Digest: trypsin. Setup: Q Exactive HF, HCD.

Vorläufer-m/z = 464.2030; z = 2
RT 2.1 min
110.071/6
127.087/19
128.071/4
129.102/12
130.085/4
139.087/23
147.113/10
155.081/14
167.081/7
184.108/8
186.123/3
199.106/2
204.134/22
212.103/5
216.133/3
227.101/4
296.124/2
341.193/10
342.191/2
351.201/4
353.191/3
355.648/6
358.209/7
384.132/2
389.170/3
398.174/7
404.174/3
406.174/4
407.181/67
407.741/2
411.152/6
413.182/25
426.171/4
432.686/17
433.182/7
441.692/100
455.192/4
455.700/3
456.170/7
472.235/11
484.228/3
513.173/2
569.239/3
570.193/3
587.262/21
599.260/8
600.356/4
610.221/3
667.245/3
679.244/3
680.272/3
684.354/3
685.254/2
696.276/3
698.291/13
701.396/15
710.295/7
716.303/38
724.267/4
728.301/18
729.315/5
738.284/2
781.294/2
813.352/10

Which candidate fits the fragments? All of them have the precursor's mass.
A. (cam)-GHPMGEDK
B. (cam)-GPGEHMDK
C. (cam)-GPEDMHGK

C ((cam)-GPEDMHGK).

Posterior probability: 0.85
Fragment annotation: immonium H 110.071, y(1)-H2O 129.102, y(1)-NH3 130.085, y(1) 147.113, a(2) 184.108, y(2)-H2O 186.123, internal PE-CO 199.106, y(2) 204.134, b(2) 212.103, internal PE 227.101, y(3) 341.193, internal DMH 384.132, y(7)-H2O++ 398.174, y(7)++ 407.181, parent-H2O++ 455.192, b(4) 456.170, y(4) 472.235, internal EDMH 513.173, y(5) 587.262, a(6) 696.276, y(6)-H2O 698.291, y(6) 716.303, b(6) 724.267, b(7) 781.294, y(7) 813.352